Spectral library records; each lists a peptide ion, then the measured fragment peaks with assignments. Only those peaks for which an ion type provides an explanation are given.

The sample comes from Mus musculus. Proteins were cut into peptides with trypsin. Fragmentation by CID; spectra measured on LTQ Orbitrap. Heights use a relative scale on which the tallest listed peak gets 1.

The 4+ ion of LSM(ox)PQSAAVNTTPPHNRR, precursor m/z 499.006
[
#1 175.119: 0.01 [y1]
#2 348.159: 0.03 [b3]
#3 364.860: 0.06 [y9+++]
#4 388.717: 0.14 [y6++]
#5 397.882: 0.13 [y10+++]
#6 421.561: 0.09 [y11+++]
#7 439.240: 0.23 [y7++]
#8 445.241: 0.03 [y12+++]
#9 474.251: 0.04 [y13+++]
#10 489.765: 0.23 [y8++]
#11 537.781: 0.31 [y9-H2O++]
#12 546.786: 1.00 [y9++]
#13 549.288: 0.02 [y15+++]
#14 573.270: 0.05 [b5]
#15 587.315: 0.14 [y10-H2O++]
#16 596.320: 0.34 [y10++]
#17 598.300: 0.02 [y16+++]
#18 622.833: 0.14 [y11-H2O++]
#19 631.839: 0.34 [y11++]
#20 642.291: 0.06 [b6-H2O]
#21 658.351: 0.01 [y12-H2O++]
#22 658.848: 0.01 [y12-NH3++]
#23 660.301: 0.07 [b6]
#24 667.357: 0.04 [y12++]
#25 701.867: 0.03 [y13-H2O++]
#26 702.367: 0.04 [y13-NH3++]
#27 710.873: 0.07 [y13++]
#28 713.328: 0.02 [b7-H2O]
#29 731.338: 0.13 [b7]
#30 784.365: 0.04 [b8-H2O]
#31 802.375: 0.33 [b8]
#32 901.443: 0.04 [b9]
]
Estimated confidence: 0.99

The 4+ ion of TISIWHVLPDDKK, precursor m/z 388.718
[
#1 173.128: 0.03 [IS-CO internal]
#2 187.144: 0.35 [a2]
#3 195.621: 0.14 [y3++]
#4 201.123: 0.02 [IS internal]
#5 213.087: 0.04 [PD internal]
#6 215.139: 0.18 [b2]
#7 275.207: 0.01 [y2]
#8 301.660: 0.02 [y5++]
#9 446.578: 1.00 [y11+++]
#10 484.273: 0.02 [y12+++]
#11 569.305: 0.16 [y9++]
#12 572.810: 0.03 [b10-H2O++]
#13 581.816: 0.02 [b10++]
#14 602.314: 0.06 [y5]
#15 950.544: 0.03 [b8]
]
Estimated confidence: 0.99

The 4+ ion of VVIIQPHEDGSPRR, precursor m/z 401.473
[
#1 171.149: 0.10 [a2]
#2 175.119: 0.01 [y1]
#3 199.144: 0.11 [b2]
#4 286.667: 0.02 [y5++]
#5 312.228: 0.01 [b3]
#6 351.939: 0.01 [y12++++]
#7 431.221: 0.08 [y11+++]
#8 468.916: 1.00 [y12+++]
#9 501.939: 0.05 [y13+++]
#10 525.757: 0.05 [y9++]
#11 589.787: 0.03 [y10++]
]
Estimated confidence: 0.98

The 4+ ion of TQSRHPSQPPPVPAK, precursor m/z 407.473
[
#1 129.102: 0.01 [y1-H2O]
#2 147.113: 0.02 [y1]
#3 158.105: 0.03 [y3++]
#4 218.150: 0.01 [y2]
#5 256.165: 0.01 [y5++]
#6 297.192: 0.02 [y3-H2O]
#7 304.691: 0.01 [y6++]
#8 308.154: 0.01 [b8+++]
#9 315.202: 0.89 [y3]
#10 340.505: 0.22 [b9+++]
#11 353.218: 0.09 [y7++]
#12 372.856: 0.77 [b10+++]
#13 414.271: 0.06 [y4]
#14 438.229: 0.17 [b12+++]
#15 452.722: 0.06 [b8-H2O++]
#16 461.727: 1.00 [b8++]
#17 501.248: 0.02 [b9-H2O++]
#18 501.741: 0.01 [b9-NH3++]
#19 510.254: 0.54 [b9++]
#20 511.323: 0.49 [y5]
#21 558.780: 0.12 [b10++]
#22 608.376: 0.04 [y6]
#23 656.840: 0.11 [b12++]
]
Estimated confidence: 0.99

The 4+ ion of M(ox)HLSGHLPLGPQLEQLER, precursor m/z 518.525
[
#1 175.119: 0.05 [y1]
#2 215.139: 0.02 [LE-CO internal]
#3 226.118: 0.02 [PQ internal]
#4 240.098: 0.01 [EQ-H2O internal]
#5 243.134: 0.06 [LE internal]
#6 258.108: 0.02 [EQ internal]
#7 264.150: 0.02 [y4-H2O++]
#8 273.155: 0.05 [y4++]
#9 283.140: 0.01 [GPQ internal]
#10 304.161: 0.20 [y2]
#11 328.671: 0.02 [y5-H2O++]
#12 337.677: 0.08 [y5++]
#13 353.182: 0.01 [QLE-H2O internal]
#14 371.192: 0.01 [QLE internal]
#15 385.213: 0.01 [y6-H2O++]
#16 385.706: 0.01 [y6-NH3++]
#17 394.219: 0.15 [y6++]
#18 396.694: 0.05 [b7++]
#19 417.245: 0.29 [y3]
#20 428.888: 0.38 [b12+++]
#21 466.583: 0.49 [b13+++]
#22 501.763: 0.07 [b9++]
#23 506.774: 0.01 [y8++]
#24 509.597: 0.33 [b14+++]
#25 527.293: 0.02 [y4-H2O]
#26 528.277: 0.03 [y4-NH3]
#27 530.273: 0.19 [b10++]
#28 545.304: 0.67 [y4]
#29 552.283: 0.22 [b15+++]
#30 578.800: 0.03 [b11++]
#31 589.978: 0.26 [b16+++]
#32 632.993: 0.08 [b17+++]
#33 633.327: 0.10 [b17+++ isotope]
#34 640.353: 0.04 [y11++]
#35 642.829: 1.00 [b12++]
#36 656.336: 0.05 [y5-H2O]
#37 657.319: 0.03 [y5-NH3]
#38 674.346: 0.36 [y5]
#39 690.858: 0.03 [b13-NH3++]
#40 691.029: 0.02 [p+++]
#41 691.361: 0.04 [p+++ isotope]
#42 699.371: 0.51 [b13++]
#43 755.380: 0.02 [b14-NH3++]
#44 763.892: 0.14 [b14++]
#45 769.419: 0.02 [y6-H2O]
#46 787.430: 0.23 [y6]
#47 792.382: 0.02 [b7]
#48 827.921: 0.11 [b15++]
]
Estimated confidence: 0.99